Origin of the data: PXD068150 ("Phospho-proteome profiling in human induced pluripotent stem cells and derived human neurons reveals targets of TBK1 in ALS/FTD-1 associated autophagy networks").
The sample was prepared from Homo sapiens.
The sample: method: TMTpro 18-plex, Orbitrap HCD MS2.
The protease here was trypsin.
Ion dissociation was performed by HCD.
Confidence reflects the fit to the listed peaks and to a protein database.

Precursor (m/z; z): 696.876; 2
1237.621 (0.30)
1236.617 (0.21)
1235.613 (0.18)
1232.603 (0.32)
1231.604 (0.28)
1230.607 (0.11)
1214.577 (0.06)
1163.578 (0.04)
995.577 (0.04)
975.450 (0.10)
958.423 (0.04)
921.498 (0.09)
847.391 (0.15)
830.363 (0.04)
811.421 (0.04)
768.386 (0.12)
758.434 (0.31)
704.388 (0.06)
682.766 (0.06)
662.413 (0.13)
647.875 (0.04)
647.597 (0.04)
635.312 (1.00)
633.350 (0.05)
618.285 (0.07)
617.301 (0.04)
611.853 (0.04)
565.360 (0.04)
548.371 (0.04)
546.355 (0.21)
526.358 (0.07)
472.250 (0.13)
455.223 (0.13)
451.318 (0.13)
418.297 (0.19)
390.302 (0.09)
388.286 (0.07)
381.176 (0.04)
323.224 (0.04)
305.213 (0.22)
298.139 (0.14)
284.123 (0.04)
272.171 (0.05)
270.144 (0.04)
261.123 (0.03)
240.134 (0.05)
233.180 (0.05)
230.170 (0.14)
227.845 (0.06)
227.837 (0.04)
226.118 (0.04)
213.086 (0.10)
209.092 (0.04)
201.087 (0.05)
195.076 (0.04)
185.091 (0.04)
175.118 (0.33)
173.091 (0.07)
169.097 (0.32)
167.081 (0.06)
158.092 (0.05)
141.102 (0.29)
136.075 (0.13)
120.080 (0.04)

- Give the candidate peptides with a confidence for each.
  {"(tmtpro)-IQPDYPAER": "99%"}

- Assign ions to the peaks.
  136.075 = immonium Y; 141.102 = internal PA-28; 158.092 = y1-17; 169.097 = internal PA; 173.091 = internal AE-28; 175.118 = y1; 185.091 = internal PD-28; 201.087 = internal AE; 213.086 = internal PD; 226.118 = internal QP; 261.123 = internal YP; 298.139 = internal PAE; 305.213 = tag ion; 390.302 = a1; 418.297 = b1; 455.223 = y4-17; 472.250 = y4; 546.355 = b2; 617.301 = y5-18; 618.285 = y5-17; 635.312 = y5; 758.434 = b4; 830.363 = y7-17; 847.391 = y7; 921.498 = b5; 958.423 = y8-17; 975.450 = y8